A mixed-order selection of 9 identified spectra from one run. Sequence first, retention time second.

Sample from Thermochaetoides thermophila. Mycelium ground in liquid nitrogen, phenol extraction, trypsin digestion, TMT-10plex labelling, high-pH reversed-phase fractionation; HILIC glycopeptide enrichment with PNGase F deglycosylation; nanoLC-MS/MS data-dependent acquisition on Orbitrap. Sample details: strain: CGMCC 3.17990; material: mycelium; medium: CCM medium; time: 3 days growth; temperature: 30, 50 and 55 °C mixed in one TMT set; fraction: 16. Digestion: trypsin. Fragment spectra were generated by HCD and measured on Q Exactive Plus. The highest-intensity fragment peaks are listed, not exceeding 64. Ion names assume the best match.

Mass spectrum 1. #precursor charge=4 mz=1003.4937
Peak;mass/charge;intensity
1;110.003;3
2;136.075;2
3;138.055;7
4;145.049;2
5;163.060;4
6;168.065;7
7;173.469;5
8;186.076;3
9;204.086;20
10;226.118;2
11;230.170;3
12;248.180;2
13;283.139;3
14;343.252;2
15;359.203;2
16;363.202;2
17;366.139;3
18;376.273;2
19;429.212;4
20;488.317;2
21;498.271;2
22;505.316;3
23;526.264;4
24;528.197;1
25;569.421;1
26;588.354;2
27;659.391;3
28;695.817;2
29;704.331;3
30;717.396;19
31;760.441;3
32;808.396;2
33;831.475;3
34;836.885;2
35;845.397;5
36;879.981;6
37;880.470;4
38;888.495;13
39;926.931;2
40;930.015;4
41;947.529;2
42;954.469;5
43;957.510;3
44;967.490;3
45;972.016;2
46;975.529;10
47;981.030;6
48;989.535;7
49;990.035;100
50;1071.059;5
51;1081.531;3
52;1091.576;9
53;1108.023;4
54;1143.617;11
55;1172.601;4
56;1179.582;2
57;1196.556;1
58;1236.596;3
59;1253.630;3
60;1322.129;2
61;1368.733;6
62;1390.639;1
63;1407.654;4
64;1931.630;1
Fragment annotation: 376.273 (y1+ +K[+229.1629]), 505.316 (y2+ +E), 717.396 (y4+ +PD), 359.203 (y4++), 967.490 (y6+ +SY), 1081.531 (y7+ +N), 1196.556 (y8+ +D), 1407.654 (y10+ +PN), 704.331 (y10++), 845.397 (y13++ +PGQ), 926.931 (y14++ +Y), 1108.023 (y18++), 1322.129 (y22++), 588.354 (b4+), 659.391 (b5+ +A), 760.441 (b6+ +T), 831.475 (b7+ +A), 888.495 (b8+ +G), 975.529 (b9+ +S), 1143.617 (b11+ +PA), 1368.733 (b13+ +PQ), 1390.639 (y10-NH3+), 695.817 (y10-NH3++), 836.885 (y13-NH3++), 957.510 (b9-H2O+), 947.529 (a9+), 283.139 (int(PGQ)), 363.202 (int(PPPA)), 429.212 (int(PPFS)), 526.264 (int(PPFSP)), 136.075 (imm Y), 230.170 (intact tag)
Best candidate: [+229.1629]-TASVATAGSPAPQPPFSPPPAYPGQPNDNSYPDEK[+229.1629] (0.90)
Recorded at 23.7 min

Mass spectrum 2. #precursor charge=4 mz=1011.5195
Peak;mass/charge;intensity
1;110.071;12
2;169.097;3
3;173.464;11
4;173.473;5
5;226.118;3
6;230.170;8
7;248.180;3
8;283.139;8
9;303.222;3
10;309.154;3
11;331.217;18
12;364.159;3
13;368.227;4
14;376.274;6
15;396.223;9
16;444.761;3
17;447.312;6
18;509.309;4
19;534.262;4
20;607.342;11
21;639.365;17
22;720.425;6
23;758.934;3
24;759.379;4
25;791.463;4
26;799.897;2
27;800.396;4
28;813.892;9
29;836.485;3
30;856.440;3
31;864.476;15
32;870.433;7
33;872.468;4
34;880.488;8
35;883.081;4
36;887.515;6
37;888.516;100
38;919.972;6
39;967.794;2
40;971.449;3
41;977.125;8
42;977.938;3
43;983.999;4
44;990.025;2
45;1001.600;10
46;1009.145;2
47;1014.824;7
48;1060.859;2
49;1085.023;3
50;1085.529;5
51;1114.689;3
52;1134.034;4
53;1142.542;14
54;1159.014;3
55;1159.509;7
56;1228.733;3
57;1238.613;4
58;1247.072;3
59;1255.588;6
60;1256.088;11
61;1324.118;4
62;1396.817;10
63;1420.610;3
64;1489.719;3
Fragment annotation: 376.274 (y1+ +K[+229.1629]), 447.312 (y2+ +A), 607.342 (y3+ +C[+57.0215]), 720.425 (y4+ +L), 791.463 (y5+ +A), 888.516 (y6+ +P), 444.761 (y6++), 1001.600 (y7+ +I), 1114.689 (y8+ +L), 1228.733 (y9+ +N), 1396.817 (y11+ +PA), 880.488 (y14++ +PEH), 331.217 (b1+ +[+229.1629]-T), 639.365 (b4+ +PPN), 864.476 (b6+ +PQ), 1489.719 (b12+), 813.892 (b13++ +H), 870.433 (b14++ +L), 919.972 (b15++ +V), 983.999 (b16++ +Q), 1085.023 (b18++ +SD), 1142.542 (b19++ +D), 1255.588 (b21++ +PE), 1324.118 (b22++ +H), 883.081 (b22+++), 977.125 (b25+++ +PAN), 1014.824 (b26+++ +L), 758.934 (y12-NH3++), 1134.034 (b19-NH3++), 1247.072 (b21-NH3++), 303.222 (a1+), 836.485 (a6+), 169.097 (int(PA)), 226.118 (int(PQ)), 283.139 (int(PAN)), 309.154 (int(PPN)), 364.159 (int(PEH)), 396.223 (int(PANL)), 509.309 (int(PANLI)), 534.262 (int(PPNPQ)), 110.071 (imm H), 230.170 (intact tag), 1085.529 (b18++ 13C), 1256.088 (b21++ 13C)
Best candidate: [+229.1629]-TPPNPQPANNNDHLVQSDDPEHPANLIPALC[+57.0215]AK[+229.1629] (0.99)
Recorded at 22.1 min

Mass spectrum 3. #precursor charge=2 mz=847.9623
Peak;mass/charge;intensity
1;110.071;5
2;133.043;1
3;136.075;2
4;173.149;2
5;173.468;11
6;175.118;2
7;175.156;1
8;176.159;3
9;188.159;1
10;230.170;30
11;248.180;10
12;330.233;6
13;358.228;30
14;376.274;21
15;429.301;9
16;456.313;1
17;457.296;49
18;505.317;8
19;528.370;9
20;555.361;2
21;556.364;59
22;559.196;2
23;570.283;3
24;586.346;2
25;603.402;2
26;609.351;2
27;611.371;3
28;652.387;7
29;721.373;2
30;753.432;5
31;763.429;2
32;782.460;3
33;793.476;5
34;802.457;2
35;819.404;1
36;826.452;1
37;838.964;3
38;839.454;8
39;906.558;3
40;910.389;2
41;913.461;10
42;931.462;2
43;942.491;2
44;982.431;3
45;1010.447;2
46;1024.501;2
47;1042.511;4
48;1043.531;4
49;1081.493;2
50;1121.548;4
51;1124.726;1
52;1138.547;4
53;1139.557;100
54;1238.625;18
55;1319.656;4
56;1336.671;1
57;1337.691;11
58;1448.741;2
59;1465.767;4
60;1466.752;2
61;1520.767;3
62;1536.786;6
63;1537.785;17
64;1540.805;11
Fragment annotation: 376.274 (y1+ +K[+229.1629]), 505.317 (y2+ +E), 652.387 (y3+ +F), 753.432 (y4+ +T), 913.461 (y5+ +C[+57.0215]), 1042.511 (y6+ +E), 1139.557 (y7+ +P), 570.283 (y7++), 1238.625 (y8+ +V), 1337.691 (y9+ +V), 358.228 (b1+ +[+229.1629]-Q), 457.296 (b2+ +V), 556.364 (b3+ +V), 782.460 (b5+ +PE), 942.491 (b6+ +C[+57.0215]), 1043.531 (b7+ +T), 1319.656 (b9+ +FE), 1024.501 (y6-H2O+), 1121.548 (y7-H2O+), 330.233 (a1+), 429.301 (a2+), 528.370 (a3+), 839.454 (prec-NH3++), 133.043 (imm C(cam)), 230.170 (intact tag)
Best candidate: [+229.1629]-QVVPEC[+57.0215]TFEK[+229.1629] (0.99)
Recorded at 20.2 min

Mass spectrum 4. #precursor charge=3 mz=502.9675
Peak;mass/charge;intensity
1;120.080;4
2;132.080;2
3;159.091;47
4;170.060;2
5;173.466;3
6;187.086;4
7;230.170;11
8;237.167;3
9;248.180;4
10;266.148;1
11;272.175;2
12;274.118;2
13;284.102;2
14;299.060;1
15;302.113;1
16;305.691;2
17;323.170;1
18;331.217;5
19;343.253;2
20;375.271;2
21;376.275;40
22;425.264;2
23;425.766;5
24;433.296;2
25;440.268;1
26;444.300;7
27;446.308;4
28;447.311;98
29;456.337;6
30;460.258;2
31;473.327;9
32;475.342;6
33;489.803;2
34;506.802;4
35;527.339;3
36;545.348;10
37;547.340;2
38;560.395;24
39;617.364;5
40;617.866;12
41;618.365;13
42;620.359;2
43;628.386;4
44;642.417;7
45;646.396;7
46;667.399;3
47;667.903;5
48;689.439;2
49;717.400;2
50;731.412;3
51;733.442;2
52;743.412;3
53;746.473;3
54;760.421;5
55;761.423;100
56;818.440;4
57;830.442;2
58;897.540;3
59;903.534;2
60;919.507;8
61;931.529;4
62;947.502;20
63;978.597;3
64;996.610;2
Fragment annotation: 376.275 (y1+ +K[+229.1629]), 447.311 (y2+ +A), 560.395 (y3+ +L), 746.473 (y4+ +W), 331.217 (b1+ +[+229.1629]-T), 444.300 (b2+ +L), 545.348 (b3+ +T), 646.396 (b4+ +T), 761.423 (b5+ +D), 947.502 (b6+ +W), 527.339 (b3-H2O+), 628.386 (b4-H2O+), 743.412 (b5-H2O+), 919.507 (a6+), 274.118 (int(DW-CO)), 302.113 (int(DW)), 159.091 (imm W), 230.170 (intact tag)
Best candidate: [+229.1629]-TLTTDWLAK[+229.1629] (0.99)
Recorded at 28.2 min

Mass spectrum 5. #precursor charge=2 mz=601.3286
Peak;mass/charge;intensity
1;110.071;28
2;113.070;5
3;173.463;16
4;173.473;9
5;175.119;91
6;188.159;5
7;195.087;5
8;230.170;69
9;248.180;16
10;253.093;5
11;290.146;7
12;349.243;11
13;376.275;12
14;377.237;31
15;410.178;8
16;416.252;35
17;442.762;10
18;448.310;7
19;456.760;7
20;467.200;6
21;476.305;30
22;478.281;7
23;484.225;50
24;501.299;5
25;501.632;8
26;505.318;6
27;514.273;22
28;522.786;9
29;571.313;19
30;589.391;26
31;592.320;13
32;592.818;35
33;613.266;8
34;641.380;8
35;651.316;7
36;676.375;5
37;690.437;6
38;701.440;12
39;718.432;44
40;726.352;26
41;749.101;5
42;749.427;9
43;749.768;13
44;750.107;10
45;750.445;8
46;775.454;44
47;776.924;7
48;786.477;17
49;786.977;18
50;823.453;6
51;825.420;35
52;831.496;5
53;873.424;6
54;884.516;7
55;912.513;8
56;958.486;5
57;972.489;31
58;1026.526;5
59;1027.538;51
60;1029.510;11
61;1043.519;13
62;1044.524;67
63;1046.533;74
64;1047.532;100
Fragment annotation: 175.119 (y1+ +R), 290.146 (y2+ +D), 484.225 (y4+ +GH), 613.266 (y5+ +E), 726.352 (y6+ +L), 825.420 (y7+ +V), 377.237 (b1+ +[+229.1629]-F), 476.305 (b2+ +V), 589.391 (b3+ +L), 718.432 (b4+ +E), 775.454 (b5+ +G), 912.513 (b6+ +H), 456.760 (b6++), 1027.538 (b7+ +D), 514.273 (b7++), 410.178 (y3-NH3+), 467.200 (y4-NH3+), 349.243 (a1+), 448.310 (a2+), 690.437 (a4+), 884.516 (a6+), 592.320 (prec-H2O++), 592.818 (prec-NH3++), 195.087 (int(GH)), 253.093 (int(HD)), 110.071 (imm H), 230.170 (intact tag)
Best candidate: [+229.1629]-FVLEGHDR (0.99)
Recorded at 15.8 min

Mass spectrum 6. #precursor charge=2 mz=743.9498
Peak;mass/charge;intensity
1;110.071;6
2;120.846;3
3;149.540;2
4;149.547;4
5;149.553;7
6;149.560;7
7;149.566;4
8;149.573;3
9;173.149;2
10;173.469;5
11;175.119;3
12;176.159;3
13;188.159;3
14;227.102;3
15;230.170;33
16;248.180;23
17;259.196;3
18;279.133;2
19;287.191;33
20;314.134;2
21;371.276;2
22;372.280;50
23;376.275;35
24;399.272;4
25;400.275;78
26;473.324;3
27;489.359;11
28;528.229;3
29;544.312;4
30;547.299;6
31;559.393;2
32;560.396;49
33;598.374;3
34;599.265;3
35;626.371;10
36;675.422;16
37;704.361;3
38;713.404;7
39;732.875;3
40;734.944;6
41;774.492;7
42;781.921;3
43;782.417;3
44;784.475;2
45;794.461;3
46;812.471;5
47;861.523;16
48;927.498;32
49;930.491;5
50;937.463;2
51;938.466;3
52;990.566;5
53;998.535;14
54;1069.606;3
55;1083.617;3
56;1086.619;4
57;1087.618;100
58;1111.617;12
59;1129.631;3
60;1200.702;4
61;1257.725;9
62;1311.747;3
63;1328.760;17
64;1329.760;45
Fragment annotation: 376.275 (y1+ +K[+229.1629]), 489.359 (y2+ +I), 560.396 (y3+ +A), 675.422 (y4+ +D), 774.492 (y5+ +V), 861.523 (y6+ +S), 990.566 (y7+ +E), 1087.618 (y8+ +P), 544.312 (y8++), 1200.702 (y9+ +I), 287.191 (b1+ +[+229.1629]-G), 400.275 (b2+ +I), 626.371 (b4+ +PE), 713.404 (b5+ +S), 812.471 (b6+ +V), 927.498 (b7+ +D), 998.535 (b8+ +A), 1111.617 (b9+ +I), 1069.606 (y8-H2O+), 794.461 (b6-H2O+), 259.196 (a1+), 372.280 (a2+), 598.374 (a4+), 784.475 (a6+), 1083.617 (a9+), 734.944 (prec-H2O++), 227.102 (int(PE)), 314.134 (int(PES)), 528.229 (int(PESVD)), 599.265 (int(PESVDA)), 230.170 (intact tag)
Best candidate: [+229.1629]-GIPESVDAIK[+229.1629] (0.99)
Recorded at 21.6 min

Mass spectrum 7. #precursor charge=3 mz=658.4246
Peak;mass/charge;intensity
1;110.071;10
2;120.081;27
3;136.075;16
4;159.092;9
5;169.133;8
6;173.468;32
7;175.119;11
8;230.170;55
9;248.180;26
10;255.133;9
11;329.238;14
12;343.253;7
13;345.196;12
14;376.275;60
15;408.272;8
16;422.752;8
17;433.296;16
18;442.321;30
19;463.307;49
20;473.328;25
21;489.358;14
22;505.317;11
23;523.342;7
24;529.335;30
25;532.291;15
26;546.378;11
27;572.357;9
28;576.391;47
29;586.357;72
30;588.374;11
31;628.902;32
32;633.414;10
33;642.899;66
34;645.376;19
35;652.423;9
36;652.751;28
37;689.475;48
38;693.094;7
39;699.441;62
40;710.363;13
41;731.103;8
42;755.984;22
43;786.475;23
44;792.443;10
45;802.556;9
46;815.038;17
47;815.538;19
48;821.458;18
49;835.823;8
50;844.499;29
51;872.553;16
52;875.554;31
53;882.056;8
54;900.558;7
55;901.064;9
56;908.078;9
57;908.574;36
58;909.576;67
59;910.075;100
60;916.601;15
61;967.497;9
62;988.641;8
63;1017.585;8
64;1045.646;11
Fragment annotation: 376.275 (y1+ +K[+229.1629]), 463.307 (y2+ +S), 576.391 (y3+ +I), 689.475 (y4+ +L), 802.556 (y5+ +I), 916.601 (y6+ +N), 1045.646 (y7+ +E), 815.038 (y10++ +LK[+229.1629]I), 345.196 (b1+ +[+229.1629]-D), 815.538 (b3+ +LK[+229.1629]), 408.272 (b3++), 529.335 (b5++ +IE), 586.357 (b6++ +N), 642.899 (b7++ +I), 699.441 (b8++ +L), 755.984 (b9++ +I), 652.423 (prec-H2O+++), 652.751 (prec-NH3+++), 230.170 (intact tag)
Best candidate: [+229.1629]-DLK[+229.1629]IENILISK[+229.1629] (0.99)
Looks chimeric with: [+229.1629]-SSQLFNTGTVSWVYR, charge 3, m/z 658.68; its peaks: 175.119 (y1+), 532.291 (b3+), 645.376 (b4+), 710.363 (y5+), 792.443 (b5+), 967.497 (y8+)
Recorded at 29.0 min

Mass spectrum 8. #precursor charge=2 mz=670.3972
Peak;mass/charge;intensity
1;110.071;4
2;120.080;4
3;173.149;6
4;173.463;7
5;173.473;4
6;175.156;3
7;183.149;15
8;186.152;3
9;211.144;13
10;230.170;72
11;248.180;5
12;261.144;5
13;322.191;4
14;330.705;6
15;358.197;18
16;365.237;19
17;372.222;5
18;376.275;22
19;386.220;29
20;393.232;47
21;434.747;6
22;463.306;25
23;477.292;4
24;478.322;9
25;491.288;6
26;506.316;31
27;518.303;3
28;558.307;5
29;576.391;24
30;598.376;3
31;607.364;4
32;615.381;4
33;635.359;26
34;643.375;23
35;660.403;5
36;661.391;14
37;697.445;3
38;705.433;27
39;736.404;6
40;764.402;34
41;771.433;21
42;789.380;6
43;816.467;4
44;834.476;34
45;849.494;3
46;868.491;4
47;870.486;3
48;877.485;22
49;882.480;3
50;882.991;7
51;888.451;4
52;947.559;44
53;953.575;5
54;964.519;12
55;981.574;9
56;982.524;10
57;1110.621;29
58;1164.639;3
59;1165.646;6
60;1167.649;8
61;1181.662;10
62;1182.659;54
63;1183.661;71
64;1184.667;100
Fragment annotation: 376.275 (y1+ +K[+229.1629]), 463.306 (y2+ +S), 576.391 (y3+ +L), 705.433 (y4+ +E), 834.476 (y5+ +E), 947.559 (y6+ +L), 393.232 (b1+ +[+229.1629]-Y), 506.316 (b2+ +L), 635.359 (b3+ +E), 764.402 (b4+ +E), 877.485 (b5+ +L), 964.519 (b6+ +S), 816.467 (y5-H2O+), 365.237 (a1+), 478.322 (a2+), 607.364 (a3+), 736.404 (a4+), 849.494 (a5+), 661.391 (prec-H2O++), 230.170 (intact tag)
Best candidate: [+229.1629]-YLEELSK[+229.1629] (0.99)
Recorded at 23.4 min

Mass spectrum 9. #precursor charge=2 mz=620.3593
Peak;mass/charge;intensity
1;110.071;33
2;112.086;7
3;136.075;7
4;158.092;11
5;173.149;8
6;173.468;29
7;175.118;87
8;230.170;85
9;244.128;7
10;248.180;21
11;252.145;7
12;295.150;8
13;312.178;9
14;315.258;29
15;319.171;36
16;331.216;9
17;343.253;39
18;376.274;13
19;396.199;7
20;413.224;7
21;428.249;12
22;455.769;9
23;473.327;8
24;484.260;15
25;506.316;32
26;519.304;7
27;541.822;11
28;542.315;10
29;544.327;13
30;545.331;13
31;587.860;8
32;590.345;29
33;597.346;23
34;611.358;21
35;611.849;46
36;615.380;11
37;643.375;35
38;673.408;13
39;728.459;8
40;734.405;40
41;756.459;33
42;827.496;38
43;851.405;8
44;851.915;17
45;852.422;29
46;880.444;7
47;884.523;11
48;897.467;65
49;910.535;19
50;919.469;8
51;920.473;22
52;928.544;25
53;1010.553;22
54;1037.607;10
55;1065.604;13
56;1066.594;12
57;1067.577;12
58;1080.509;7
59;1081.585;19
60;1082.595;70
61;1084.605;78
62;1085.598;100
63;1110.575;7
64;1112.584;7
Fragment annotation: 175.118 (y1+ +R), 312.178 (y2+ +H), 413.224 (y3+ +T), 484.260 (y4+ +A), 597.346 (y5+ +L), 734.405 (y6+ +H), 897.467 (y7+ +Y), 343.253 (b1+ +[+229.1629]-L), 506.316 (b2+ +Y), 643.375 (b3+ +H), 756.459 (b4+ +L), 827.496 (b5+ +A), 928.544 (b6+ +T), 1065.604 (b7+ +H), 158.092 (y1-NH3+), 295.150 (y2-NH3+), 396.199 (y3-NH3+), 880.444 (y7-NH3+), 910.535 (b6-H2O+), 455.769 (b6-H2O++), 315.258 (a1+), 615.380 (a3+), 728.459 (a4+), 1037.607 (a7+), 611.358 (prec-H2O++), 611.849 (prec-NH3++), 110.071 (imm H), 112.086 (imm R-NH3), 136.075 (imm Y), 230.170 (intact tag)
Best candidate: [+229.1629]-LYHLATHR (0.99)
Recorded at 11.5 min